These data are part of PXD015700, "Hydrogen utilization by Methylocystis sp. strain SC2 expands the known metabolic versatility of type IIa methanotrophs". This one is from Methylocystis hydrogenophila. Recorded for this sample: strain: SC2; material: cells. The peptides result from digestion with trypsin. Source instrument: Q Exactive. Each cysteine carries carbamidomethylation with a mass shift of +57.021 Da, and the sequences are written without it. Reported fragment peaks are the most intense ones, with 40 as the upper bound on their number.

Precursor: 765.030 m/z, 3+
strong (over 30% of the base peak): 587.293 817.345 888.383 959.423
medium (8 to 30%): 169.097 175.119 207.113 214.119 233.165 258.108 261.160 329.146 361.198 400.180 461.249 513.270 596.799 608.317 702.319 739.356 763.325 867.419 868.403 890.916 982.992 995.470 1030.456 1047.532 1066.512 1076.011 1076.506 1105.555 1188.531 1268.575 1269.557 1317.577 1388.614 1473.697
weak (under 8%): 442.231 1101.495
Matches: no reliable match
Neutral mass: 2292.068 Da